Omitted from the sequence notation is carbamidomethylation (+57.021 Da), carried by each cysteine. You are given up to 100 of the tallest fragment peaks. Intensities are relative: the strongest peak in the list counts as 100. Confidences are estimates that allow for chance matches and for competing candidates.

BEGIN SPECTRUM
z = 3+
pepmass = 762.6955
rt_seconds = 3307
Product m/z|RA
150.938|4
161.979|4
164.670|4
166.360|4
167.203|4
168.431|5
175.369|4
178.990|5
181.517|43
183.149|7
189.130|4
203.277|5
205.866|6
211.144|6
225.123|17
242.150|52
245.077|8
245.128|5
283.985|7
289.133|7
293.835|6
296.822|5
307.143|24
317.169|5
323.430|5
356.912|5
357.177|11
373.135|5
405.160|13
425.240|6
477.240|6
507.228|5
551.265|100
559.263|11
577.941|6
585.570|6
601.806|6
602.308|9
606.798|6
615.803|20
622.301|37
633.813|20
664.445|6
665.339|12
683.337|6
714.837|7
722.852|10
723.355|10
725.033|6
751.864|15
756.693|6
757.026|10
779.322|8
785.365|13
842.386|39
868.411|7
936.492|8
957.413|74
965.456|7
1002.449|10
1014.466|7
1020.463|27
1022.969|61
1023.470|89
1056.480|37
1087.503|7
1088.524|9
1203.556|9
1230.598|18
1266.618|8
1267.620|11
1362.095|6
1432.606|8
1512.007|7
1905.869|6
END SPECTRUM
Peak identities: y2 +CK at 307.143, y4 +PF at 551.265, y5 +A at 622.301, y6 +Y at 785.365, y7 +G at 842.386, y8 +D at 957.413, y9 +V at 1056.480, y11 +PL at 1266.618, y11++ at 633.813, y17++ at 965.456, y18++ +D at 1022.969, b2 +IQ at 242.150, b3 +D at 357.177, b9 at 1020.463, b10++ +P at 559.263, b11 +L at 1230.598, b11++ at 615.803, b12++ +V at 665.339, b13++ +D at 722.852, b16++ +GYA at 868.411, y2-H2O at 289.133, b2-NH3 at 225.123, b9-H2O at 1002.449, b11-H2O++ at 606.798, precursor-H2O+++ at 756.693, precursor-NH3+++ at 757.026, int. PL-CO at 183.149, int. PL at 211.144, int. DE at 245.077, int. PF at 245.128, int. QDE at 373.135, int. PFC at 405.160, int. PLVD at 425.240, b13++ M+1 at 723.355, y18++ M+1 at 1023.470, y11 M+1 at 1267.620
Possible peptides:
* IQDEFDKGSPLVDGYAPFCK - 99%
Modifications: only the fixed ones
Formula: C103H152N24O33S
Share of listed intensity explained: 74%
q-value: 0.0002
From protein: Uncharacterized protein (CHLRE_04g218100v5, A8ISN1)
Protein's organism: Chlamydomonas reinhardtii
Measured neutral mass: 2285.065 Da

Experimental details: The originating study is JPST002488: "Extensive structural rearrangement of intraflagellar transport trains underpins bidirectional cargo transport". The sample is from Chlamydomonas reinhardtii. Sample details: strain: CC-4422 (dhc1b-3, mt+); genotype: dhc1b-3 temperature-sensitive dynein-2 heavy chain mutant; material: cilia; treatment: 34 °C for 10 hours, in situ DSSO cross-linking; medium: Tris-acetate-phosphate (TAP); extract: DSSO cross-linked peptides, size exclusion chromatography fraction; fraction: SEC C4. For digestion, trypsin was used. Instrument for these spectra: Orbitrap Eclipse.